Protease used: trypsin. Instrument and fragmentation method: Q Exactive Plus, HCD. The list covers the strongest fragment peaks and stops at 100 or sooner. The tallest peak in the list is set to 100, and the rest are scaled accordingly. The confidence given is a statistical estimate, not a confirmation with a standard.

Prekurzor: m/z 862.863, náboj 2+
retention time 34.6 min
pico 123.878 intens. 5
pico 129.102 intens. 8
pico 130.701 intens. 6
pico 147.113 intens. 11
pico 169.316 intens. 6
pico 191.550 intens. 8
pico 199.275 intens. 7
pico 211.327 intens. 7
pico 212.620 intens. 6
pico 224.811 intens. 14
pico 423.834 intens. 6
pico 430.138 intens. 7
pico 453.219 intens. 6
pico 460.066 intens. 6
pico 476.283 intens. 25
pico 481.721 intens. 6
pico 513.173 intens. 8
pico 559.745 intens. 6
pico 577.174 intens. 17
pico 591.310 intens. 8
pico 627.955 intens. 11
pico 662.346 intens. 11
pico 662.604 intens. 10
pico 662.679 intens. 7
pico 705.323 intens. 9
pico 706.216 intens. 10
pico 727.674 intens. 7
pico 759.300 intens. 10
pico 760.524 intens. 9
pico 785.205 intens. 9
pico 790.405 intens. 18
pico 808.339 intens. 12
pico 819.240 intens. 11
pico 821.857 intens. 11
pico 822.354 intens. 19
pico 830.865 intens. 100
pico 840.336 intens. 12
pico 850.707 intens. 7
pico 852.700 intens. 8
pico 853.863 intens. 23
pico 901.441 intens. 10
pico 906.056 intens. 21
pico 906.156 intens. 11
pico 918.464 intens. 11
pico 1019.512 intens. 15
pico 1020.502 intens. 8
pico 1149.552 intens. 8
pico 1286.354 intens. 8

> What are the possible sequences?
C(nem)SNM(ox)ETQQADSNKK, probability 99%

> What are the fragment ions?
147.113 y1
476.283 y4
591.310 y5
662.346 y6
790.405 y7
918.464 y8
1019.512 y9
705.323 y12++
430.138 b3
577.174 b4
706.216 b5
129.102 y1-H2O
901.441 y8-NH3
513.173 b4-CH4SO
830.865 parent-CH4SO++
853.863 parent-H2O++

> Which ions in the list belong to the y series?
y1, y4, y5, y6, y7, y8, y9 and y12.